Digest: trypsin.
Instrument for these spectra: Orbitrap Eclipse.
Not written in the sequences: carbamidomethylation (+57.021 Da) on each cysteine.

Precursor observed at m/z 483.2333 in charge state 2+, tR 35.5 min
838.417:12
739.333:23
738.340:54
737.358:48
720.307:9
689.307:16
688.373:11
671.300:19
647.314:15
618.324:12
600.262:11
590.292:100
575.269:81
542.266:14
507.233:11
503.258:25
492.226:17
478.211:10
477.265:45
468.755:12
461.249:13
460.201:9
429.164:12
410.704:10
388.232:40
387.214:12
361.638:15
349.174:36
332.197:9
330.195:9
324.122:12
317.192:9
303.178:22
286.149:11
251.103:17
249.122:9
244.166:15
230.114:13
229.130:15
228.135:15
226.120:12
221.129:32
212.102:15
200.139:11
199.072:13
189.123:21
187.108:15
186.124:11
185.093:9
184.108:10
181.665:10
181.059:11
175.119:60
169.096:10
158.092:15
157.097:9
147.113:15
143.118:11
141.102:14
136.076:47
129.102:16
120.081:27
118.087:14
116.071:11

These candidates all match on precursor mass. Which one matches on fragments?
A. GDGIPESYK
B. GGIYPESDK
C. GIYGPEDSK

Answer: B

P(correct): 99%
Assignments: 129.102: y(1)-H2O; 136.076: immonium Y; 147.113: y(1); 200.139: a(3); 228.135: b(3); 349.174: y(3); 429.164: internal PESD; 460.201: y(4)-H2O; 478.211: y(4); 575.269: y(5); 738.340: y(6)
Probable co-eluting peptide: GATFSDAAAR (2+, m/z 483.74): 175.119: y(1); 230.114: b(3); 317.192: y(3); 388.232: y(4); 503.258: y(5); 590.292: y(6); 737.358: y(7)